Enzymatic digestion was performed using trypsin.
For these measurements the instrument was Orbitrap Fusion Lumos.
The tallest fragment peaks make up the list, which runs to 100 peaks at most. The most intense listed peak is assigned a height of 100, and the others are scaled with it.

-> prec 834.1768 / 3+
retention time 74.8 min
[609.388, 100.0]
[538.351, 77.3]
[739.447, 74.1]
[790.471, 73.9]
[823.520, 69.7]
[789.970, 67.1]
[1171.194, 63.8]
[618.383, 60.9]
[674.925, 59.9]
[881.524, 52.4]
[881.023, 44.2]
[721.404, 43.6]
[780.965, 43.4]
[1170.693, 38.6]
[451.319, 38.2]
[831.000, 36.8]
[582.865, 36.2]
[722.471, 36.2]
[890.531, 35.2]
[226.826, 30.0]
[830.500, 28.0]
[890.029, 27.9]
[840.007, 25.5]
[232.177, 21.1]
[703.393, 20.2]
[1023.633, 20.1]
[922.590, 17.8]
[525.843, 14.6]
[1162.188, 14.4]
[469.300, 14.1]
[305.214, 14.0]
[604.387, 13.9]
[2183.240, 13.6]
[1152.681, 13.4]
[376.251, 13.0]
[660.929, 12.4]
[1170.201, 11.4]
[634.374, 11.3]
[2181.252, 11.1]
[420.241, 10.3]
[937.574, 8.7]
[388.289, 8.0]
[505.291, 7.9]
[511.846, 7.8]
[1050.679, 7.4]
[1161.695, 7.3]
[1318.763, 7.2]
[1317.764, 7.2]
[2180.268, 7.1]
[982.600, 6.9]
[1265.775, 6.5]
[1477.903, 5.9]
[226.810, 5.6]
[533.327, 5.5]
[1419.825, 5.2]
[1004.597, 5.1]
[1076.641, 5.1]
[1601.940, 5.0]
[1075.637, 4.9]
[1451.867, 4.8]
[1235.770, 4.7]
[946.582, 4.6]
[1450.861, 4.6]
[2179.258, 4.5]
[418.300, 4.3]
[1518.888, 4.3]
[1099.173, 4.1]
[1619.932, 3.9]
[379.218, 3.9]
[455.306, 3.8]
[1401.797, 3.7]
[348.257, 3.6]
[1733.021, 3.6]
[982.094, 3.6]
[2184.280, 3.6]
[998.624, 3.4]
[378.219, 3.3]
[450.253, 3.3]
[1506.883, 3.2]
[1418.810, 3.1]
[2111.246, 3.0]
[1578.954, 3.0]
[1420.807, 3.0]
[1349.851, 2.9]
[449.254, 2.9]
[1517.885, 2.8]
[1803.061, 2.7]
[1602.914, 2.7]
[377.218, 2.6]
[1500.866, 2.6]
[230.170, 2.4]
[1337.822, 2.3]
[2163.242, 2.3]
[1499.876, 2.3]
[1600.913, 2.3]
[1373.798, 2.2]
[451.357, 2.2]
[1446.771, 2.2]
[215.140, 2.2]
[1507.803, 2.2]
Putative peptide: (+304.21)-AEK(+304.21)INALETVTIASK(+304.21) (confidence 99%)
Monoisotopic mass: 2499.5094 Da | Share of listed intensity explained: 66% | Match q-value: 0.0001 | Measured neutral mass: 2499.509 Da | Order not shown by the fragments: none
Annotation: {"y3+": 609.388, "y2+": 538.351, "b8++": 739.447, "b9++ iso1": 790.471, "y5+": 823.520, "b9++": 789.970, "b6++": 618.383, "b7++": 674.925, "b11-H2O++ iso1": 881.524, "b11-H2O++": 881.023, "b9-H2O++": 780.965, "y1+": 451.319, "b10-H2O++ iso1": 831.000, "b5++": 582.865, "y4+": 722.471, "b11++ iso1": 890.531, "b10-H2O++": 830.500, "b11++": 890.029, "y7+": 1023.633, "y6+": 922.590, "b4++": 525.843, "b3++": 469.300, "whole tag": 305.214, "y8+": 1152.681, "b1+": 376.251, "b2+": 505.291, "b4+": 1050.679, "b13++ iso1": 982.600, "b6+": 1235.770, "a1+": 348.257, "b13++": 982.094, "y13++": 998.624, "internal-TI": 215.140}